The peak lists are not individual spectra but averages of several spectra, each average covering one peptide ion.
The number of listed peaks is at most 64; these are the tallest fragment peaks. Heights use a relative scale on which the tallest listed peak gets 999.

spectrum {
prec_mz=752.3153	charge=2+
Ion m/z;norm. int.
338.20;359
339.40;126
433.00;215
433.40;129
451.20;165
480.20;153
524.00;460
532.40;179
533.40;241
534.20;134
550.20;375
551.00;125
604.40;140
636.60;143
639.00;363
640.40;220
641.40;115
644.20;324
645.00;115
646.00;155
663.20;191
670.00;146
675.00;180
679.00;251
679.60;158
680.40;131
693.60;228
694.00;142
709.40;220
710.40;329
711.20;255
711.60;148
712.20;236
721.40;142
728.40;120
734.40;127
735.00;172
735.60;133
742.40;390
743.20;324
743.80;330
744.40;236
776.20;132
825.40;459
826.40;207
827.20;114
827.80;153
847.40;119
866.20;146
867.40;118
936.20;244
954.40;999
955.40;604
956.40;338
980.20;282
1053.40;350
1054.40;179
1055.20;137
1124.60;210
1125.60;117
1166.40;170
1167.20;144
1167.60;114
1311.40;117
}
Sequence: TDYAVEDADGEYR
Estimated confidence: 99%
Monoisotopic mass: 1502.6161 Da | Explained intensity: 46% | Bond coverage: 9 of 12
Peak assignments: y2 338.20; b4-H2O 433.00; b4 451.20; y4 524.00; b5 550.20; y5 639.00; y11^2 644.20; y6 710.40; b7-H2O 776.20; y7 825.40; y7+i 826.40; b8-H2O 847.40; y8 954.40; y8+i 955.40; b9 980.20; y9 1053.40; y9+i 1054.40; y10 1124.60; y10+i 1125.60; b11 1166.40; b12-H2O 1311.40

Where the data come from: Sample: Danio rerio. Fragmentation = CID. Low-resolution MS/MS; allow 0.5 m/z on fragment masses.